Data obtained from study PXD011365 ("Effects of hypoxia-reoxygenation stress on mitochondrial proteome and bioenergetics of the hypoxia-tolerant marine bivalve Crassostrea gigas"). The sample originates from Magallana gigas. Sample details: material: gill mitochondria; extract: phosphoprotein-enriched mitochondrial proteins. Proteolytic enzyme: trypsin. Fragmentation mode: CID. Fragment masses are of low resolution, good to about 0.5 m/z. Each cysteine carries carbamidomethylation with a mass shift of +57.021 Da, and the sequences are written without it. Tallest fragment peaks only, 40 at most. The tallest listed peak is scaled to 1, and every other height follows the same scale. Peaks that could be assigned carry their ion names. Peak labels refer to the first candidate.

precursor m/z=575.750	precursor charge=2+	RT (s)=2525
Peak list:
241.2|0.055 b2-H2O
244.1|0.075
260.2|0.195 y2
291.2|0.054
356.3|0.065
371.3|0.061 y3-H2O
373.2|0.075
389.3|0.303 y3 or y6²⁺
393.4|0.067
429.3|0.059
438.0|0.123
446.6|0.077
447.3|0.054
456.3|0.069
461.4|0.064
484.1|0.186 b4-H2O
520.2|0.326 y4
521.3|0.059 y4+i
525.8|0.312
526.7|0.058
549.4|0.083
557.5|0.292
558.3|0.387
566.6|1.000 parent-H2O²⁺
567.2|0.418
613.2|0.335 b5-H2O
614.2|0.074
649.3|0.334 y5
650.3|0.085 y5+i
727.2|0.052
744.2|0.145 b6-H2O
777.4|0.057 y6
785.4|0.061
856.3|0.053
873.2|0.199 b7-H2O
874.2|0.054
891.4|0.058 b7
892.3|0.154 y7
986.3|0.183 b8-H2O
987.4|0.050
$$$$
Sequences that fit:
1) EEDQEMELK (0.99)
Mods: none | Molecular formula: C46H75N11O21S | Matched intensity: 58% | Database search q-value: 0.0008 | Neutral mass: 1149.485 Da | Order taken from the database: M6-E7, L8-K9